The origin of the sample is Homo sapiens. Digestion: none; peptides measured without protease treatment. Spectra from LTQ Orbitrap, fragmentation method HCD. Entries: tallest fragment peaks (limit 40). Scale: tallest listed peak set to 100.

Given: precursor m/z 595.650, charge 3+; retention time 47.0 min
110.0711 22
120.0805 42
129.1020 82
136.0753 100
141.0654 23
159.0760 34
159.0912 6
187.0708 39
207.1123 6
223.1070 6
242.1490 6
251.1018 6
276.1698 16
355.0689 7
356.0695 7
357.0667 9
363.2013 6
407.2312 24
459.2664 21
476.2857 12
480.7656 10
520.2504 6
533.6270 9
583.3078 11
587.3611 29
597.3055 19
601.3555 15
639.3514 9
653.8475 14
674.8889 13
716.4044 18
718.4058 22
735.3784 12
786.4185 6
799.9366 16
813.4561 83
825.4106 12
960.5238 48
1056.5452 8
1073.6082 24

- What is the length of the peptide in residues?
  The peptide is 15 residues long.

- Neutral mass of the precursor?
  Neutral mass: 1783.928 Da; formula: (m/z − 1.00728) × 3.

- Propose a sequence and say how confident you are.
  GEYSFKIFPEKNIRG 99%

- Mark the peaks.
  459.2664 -> y4; 587.3611 -> y5; 716.4044 -> y6; 813.4561 -> y7; 407.2312 -> y7^2; 960.5238 -> y8; 480.7656 -> y8^2; 1073.6082 -> y9; 601.3555 -> y10^2; 674.8889 -> y11^2; 718.4058 -> y12^2; 799.9366 -> y13^2; 533.6270 -> y13^3; 187.0708 -> b2; 825.4106 -> b7; 159.0760 -> a2; 223.1070 -> int(YS-CO); 251.1018 -> int(YS); 276.1698 -> int(FK); 363.2013 -> int(SFK); 476.2857 -> int(SFKI); 120.0805 -> imm. F; 136.0753 -> imm. Y